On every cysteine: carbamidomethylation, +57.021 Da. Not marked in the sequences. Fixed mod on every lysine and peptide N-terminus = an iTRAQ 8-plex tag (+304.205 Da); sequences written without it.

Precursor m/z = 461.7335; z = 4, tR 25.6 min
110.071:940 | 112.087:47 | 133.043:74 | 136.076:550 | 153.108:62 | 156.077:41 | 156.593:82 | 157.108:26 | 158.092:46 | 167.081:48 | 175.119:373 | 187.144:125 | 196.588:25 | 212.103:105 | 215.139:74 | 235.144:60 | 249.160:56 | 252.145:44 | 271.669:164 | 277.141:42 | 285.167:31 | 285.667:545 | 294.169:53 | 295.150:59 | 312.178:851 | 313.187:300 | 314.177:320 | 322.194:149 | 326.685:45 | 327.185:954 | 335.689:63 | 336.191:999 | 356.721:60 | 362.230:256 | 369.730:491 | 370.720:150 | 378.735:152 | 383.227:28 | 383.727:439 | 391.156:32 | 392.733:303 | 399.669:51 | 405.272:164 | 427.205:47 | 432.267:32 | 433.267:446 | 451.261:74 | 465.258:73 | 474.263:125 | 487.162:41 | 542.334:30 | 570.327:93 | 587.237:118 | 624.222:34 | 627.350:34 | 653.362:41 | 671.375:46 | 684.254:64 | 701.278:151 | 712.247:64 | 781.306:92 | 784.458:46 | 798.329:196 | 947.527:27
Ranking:
* GAHTLYVPNCDHR, probability 99%
Molecular formula: C72[13C]7H122N25[15N]O23S; Calculated monoisotopic mass: 1842.9102 Da; Error: -2.9 ppm; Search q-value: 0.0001; From protein: Insulin-like growth factor-binding protein 6 (IGFBP6, A0A8C2RL62); Residues: 300-312; Taxon: Capra hircus; Residues the ladder does not order: none
Interpreted peaks: 175.119 [y1+ +R] | 312.178 [y2+ +H] | 156.593 [y2++] | 427.205 [y3+ +D] | 587.237 [y4+ +C] | 701.278 [y5+ +N] | 798.329 [y6+ +P] | 399.669 [y6++] | 362.230 [b1+ +G] | 433.267 [b2+ +A] | 570.327 [b3+ +H] | 285.667 [b3++] | 671.375 [b4+ +T] | 336.191 [b4++] | 784.458 [b5+ +L] | 392.733 [b5++] | 947.527 [b6+ +Y] | 474.263 [b6++] | 157.108 [y1-H2O+] | 158.092 [y1-NH3+] | 294.169 [y2-H2O+] | 295.150 [y2-NH3+] | 684.254 [y5-NH3+] | 781.306 [y6-NH3+] | 391.156 [y6-NH3++] | 653.362 [b4-H2O+] | 327.185 [b4-H2O++] | 383.727 [b5-H2O++] | 465.258 [b6-H2O++] | 405.272 [a2+] | 542.334 [a3+] | 187.144 [internal-TL-CO] | 212.103 [internal-PN] | 215.139 [internal-TL] | 487.162 [internal-PNCD] | 110.071 [immonium H] | 112.087 [immonium R-NH3] | 133.043 [immonium C(cam)] | 136.076 [immonium Y]

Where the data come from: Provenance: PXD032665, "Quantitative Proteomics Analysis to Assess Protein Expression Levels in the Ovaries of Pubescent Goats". The biological source of the sample is Capra hircus. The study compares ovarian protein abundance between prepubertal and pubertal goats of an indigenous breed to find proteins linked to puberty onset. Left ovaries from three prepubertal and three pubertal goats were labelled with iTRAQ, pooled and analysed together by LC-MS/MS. The sample: strain: Anhui white goat; material: ovary; itraq mix: prepubertal and pubertal ovaries. Digestion enzyme: trypsin. Measured on Q Exactive HF.